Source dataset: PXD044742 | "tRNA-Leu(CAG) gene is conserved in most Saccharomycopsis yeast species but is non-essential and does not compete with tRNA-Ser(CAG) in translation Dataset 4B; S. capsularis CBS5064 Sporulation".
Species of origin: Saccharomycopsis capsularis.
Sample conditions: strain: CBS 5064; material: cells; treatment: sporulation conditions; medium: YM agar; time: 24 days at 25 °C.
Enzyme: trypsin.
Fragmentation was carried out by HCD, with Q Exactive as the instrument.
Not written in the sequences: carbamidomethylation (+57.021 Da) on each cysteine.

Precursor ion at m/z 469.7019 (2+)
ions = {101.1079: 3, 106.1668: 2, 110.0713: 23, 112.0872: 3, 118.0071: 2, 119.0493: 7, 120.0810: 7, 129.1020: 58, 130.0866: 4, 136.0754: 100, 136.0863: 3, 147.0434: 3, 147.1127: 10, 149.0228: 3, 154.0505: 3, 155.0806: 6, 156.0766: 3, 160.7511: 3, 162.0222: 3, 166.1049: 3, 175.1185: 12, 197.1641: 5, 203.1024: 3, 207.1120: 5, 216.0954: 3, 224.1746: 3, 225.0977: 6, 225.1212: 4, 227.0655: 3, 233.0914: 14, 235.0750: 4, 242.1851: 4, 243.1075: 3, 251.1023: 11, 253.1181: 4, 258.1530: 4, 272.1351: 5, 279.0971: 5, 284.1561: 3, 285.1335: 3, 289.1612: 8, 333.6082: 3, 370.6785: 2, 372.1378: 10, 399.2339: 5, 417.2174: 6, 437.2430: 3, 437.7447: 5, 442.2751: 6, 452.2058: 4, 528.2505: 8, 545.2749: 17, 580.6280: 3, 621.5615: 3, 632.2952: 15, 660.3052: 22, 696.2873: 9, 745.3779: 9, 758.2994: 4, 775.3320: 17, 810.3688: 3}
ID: YDDQQNR - high
Modifications: none; Elemental formula: C37H55N13O16; Error: +0.3 ppm; Cleavages seen: 6 of 6; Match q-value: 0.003; Protein: Uncharacterized protein (DASC09_061940, A0AAV5QXL8); Measured neutral mass: 937.389 Da; Residues the ladder does not order: none
Assigned peaks: 112.0872 (immonium R-NH3) | 136.0754 (immonium Y) | 175.1185 (y1) | 243.1075 (internal QN) | 251.1023 (a2) | 272.1351 (y2-NH3) | 279.0971 (b2) | 289.1612 (y2) | 417.2174 (y3) | 528.2505 (y4-NH3) | 545.2749 (y4) | 660.3052 (y5) | 758.2994 (y6-NH3) | 775.3320 (y6)